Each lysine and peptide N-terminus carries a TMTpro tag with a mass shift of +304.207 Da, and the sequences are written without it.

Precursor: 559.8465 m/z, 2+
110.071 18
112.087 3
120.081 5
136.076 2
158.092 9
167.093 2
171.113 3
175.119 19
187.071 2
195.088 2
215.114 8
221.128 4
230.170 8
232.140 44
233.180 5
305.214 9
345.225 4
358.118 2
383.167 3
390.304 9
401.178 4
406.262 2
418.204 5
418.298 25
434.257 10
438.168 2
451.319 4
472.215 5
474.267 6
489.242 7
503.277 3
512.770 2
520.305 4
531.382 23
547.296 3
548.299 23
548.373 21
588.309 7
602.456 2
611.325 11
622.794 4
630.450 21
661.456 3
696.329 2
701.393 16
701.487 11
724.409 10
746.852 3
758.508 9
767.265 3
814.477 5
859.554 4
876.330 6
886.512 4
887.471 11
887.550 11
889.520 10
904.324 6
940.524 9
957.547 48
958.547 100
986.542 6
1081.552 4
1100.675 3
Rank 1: LLVAGEGR
Assignment confidence: 99%
Next best: n/a
Mods: only the fixed ones | Formula: C43[13C]7H88N12[15N]2O14 | Theoretical neutral mass: 1117.6780 Da | Backbone bonds with an ion: 7 of 7 | From protein: Alanine aminotransferase 1 (Gpt, Q8QZR5) | Location: 170-177 | Measured neutral mass: 1117.678 Da | Order taken from the database: none
What each peak is: 112.087: imm R-NH3; 158.092: y1-NH3; 175.119: y1; 215.114: y2-NH3; 232.140: y2; 305.214: whole tag; 390.304: a1; 401.178: y4-NH3; 418.204: y4; 418.298: b1; 472.215: y5-NH3; 489.242: y5; 531.382: b2; 588.309: y6; 602.456: a3; 630.450: b3; 701.393: y7; 701.487: b4; 758.508: b5; 859.554: a6; 887.550: b6

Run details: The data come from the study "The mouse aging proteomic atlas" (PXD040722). The sample was sourced from Mus musculus. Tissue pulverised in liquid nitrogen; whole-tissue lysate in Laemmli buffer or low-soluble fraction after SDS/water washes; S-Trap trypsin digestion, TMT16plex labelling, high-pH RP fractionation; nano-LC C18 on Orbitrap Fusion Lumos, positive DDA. Sample details: strain: C57BL/6J; genotype: wild type; mixed in run: ages 6, 15, 24 and 30 months. Digestion was done with trypsin. Mass spectrometer: Orbitrap Fusion Lumos.